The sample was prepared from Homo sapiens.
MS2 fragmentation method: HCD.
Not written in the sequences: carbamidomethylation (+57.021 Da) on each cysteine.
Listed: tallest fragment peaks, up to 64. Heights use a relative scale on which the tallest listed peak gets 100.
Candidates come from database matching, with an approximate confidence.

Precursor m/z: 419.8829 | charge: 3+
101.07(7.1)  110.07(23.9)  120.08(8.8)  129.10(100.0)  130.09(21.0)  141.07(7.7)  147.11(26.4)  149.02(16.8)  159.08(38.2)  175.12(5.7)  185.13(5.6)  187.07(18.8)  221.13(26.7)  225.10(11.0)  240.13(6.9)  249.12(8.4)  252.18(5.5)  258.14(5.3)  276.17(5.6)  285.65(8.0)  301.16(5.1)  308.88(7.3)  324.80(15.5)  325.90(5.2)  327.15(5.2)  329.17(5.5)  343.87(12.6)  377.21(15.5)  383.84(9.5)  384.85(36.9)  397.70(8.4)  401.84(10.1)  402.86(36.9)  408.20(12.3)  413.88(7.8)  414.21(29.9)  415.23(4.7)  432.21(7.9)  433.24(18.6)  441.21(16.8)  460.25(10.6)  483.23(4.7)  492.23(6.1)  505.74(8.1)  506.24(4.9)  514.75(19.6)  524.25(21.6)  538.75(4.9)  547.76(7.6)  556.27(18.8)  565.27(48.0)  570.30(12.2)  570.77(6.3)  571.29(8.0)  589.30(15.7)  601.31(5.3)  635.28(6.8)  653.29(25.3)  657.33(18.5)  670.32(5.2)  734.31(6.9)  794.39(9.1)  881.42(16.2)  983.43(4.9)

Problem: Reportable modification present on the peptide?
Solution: No, none.

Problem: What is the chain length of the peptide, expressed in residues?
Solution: 11 residues.

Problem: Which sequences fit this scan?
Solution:
* KTFSHSHGTQK (very strong)

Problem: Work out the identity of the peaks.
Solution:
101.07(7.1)[immonium Q]  110.07(23.9)[immonium H]  120.08(8.8)[immonium F]  129.10(100.0)[y1-H2O]  130.09(21.0)[y1-NH3]  141.07(7.7)[internal-GT-H2O]  147.11(26.4)[y1]  149.02(16.8)[unknown]  159.08(38.2)[internal-GT]  175.12(5.7)[unknown]  185.13(5.6)[unknown]  187.07(18.8)[unknown]  221.13(26.7)[internal-TF-CO]  225.10(11.0)[internal-SH]  240.13(6.9)[unknown]  249.12(8.4)[internal-TF]  252.18(5.5)[unknown]  258.14(5.3)[y2-NH3]  276.17(5.6)[unknown]  285.65(8.0)[y5^2]  301.16(5.1)[b5^2]  308.88(7.3)[unknown]  324.80(15.5)[unknown]  325.90(5.2)[unknown]  327.15(5.2)[unknown]  329.17(5.5)[y6^2]  343.87(12.6)[unknown]  377.21(15.5)[b3]  383.84(9.5)[unknown]  384.85(36.9)[unknown]  397.70(8.4)[y7^2]  401.84(10.1)[unknown]  402.86(36.9)[unknown]  408.20(12.3)[unknown]  413.88(7.8)[p-H2O^3]  414.21(29.9)[p-NH3^3]  415.23(4.7)[y4-H2O]  432.21(7.9)[y8-H2O^2]  433.24(18.6)[y4]  441.21(16.8)[y8^2]  460.25(10.6)[unknown]  483.23(4.7)[b9-H2O^2]  492.23(6.1)[unknown]  505.74(8.1)[y9-H2O^2]  506.24(4.9)[y9-NH3^2]  514.75(19.6)[y9^2]  524.25(21.6)[unknown]  538.75(4.9)[unknown]  547.76(7.6)[b10-NH3^2]  556.27(18.8)[b10^2]  565.27(48.0)[y10^2]  570.30(12.2)[y5]  570.77(6.3)[unknown]  571.29(8.0)[unknown]  589.30(15.7)[unknown]  601.31(5.3)[b5]  635.28(6.8)[unknown]  653.29(25.3)[unknown]  657.33(18.5)[y6]  670.32(5.2)[unknown]  734.31(6.9)[unknown]  794.39(9.1)[y7]  881.42(16.2)[y8]  983.43(4.9)[unknown]

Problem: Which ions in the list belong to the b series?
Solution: b3, b5 and b10.